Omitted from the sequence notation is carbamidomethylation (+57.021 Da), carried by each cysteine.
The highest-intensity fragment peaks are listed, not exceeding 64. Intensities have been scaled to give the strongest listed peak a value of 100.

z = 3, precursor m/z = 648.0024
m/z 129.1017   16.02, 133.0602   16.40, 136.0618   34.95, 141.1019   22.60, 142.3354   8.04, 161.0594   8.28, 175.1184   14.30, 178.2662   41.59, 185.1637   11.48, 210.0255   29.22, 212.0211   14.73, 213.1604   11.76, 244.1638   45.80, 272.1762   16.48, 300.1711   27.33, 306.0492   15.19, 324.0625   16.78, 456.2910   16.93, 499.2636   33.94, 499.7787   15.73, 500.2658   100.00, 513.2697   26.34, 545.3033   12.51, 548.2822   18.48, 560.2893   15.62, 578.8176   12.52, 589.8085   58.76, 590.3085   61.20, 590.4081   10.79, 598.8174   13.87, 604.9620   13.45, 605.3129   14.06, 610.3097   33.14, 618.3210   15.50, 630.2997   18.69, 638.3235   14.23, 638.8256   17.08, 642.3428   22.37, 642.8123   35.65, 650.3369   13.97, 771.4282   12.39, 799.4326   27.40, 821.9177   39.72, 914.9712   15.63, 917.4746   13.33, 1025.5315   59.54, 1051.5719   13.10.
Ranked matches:
#1 LWNTKHHPEDVEPALR | 0.90
Modifications: none | Molecular formula: C87H132N26O25 | Monoisotopic mass: 1940.9857 Da | Cleavages seen: 7 of 15 | Observed mass: 1940.985 Da | Order not shown by the fragments: N3-K5, P8-E9, D10-E12, P13-L15
Interpreted peaks: 175.1184 -> y1 | 272.1762 -> a2 | 300.1711 -> b2 | 456.2910 -> y4 | 499.2636 -> b8-NH3(2+) | 513.2697 -> y9(2+) | 548.2822 -> y14(3+) | 610.3097 -> y15(3+) | 650.3369 -> y11(2+) | 799.4326 -> y7 | 821.9177 -> y14(2+) | 914.9712 -> y15(2+) | 917.4746 -> b7 | 1025.5315 -> y9

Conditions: The sample was taken from Mus musculus. The sample: material: kidney; time: adult; extract: 80S ribosome (monosome) proteins. The digesting enzyme was trypsin. Mass spectrometer: Orbitrap Fusion Lumos. Fragmentation method: HCD.